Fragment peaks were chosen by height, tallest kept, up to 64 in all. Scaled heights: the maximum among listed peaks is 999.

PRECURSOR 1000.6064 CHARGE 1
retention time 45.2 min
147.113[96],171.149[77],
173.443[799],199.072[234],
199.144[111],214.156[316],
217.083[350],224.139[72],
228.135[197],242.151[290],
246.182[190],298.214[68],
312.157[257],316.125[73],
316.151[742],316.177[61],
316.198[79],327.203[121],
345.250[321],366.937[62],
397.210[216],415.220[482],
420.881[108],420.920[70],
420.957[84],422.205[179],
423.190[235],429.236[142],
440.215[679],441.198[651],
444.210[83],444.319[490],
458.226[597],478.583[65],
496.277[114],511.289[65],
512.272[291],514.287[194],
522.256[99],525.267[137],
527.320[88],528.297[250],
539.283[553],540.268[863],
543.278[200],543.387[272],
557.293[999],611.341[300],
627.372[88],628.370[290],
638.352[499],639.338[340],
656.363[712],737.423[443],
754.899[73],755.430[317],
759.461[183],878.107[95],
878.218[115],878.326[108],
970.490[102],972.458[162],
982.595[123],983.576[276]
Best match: QISEVVVVK
Certainty: 99%
Molecular formula: C45H81N11O14; Monoisotopic mass: 999.5964 Da; Share of listed intensity explained: 69%; Cleavages seen: 6 of 8; Neutral mass: 999.599 Da
Peak annotations: 557.293 b5; 540.268 b5-NH3; 316.151 SEV internal; 656.363 b6; 440.215 b4-H2O; 441.198 b4-NH3; 458.226 b4; 539.283 b5-H2O; 638.352 b6-H2O; 444.319 y4; 415.220 SEVV internal; 737.423 b7-H2O; 217.083 SE internal; 639.338 b6-NH3; 345.250 y3; 755.430 b7; 214.156 a2; 628.370 a6; 242.151 b2; 983.576 precursor-NH3; 543.387 y5; 199.072 SE-H2O internal; 246.182 y2; 759.461 y7; 429.236 ISEV internal; 982.595 precursor-H2O; 199.144 VV internal; 147.113 y1; 171.149 VV-CO internal; 298.214 VVV internal

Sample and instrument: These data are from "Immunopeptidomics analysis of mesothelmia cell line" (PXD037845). In terms of species, the sample is from Homo sapiens. Data were acquired on peptides that had not been treated with a protease. Mass spectrometer used: Orbitrap Fusion.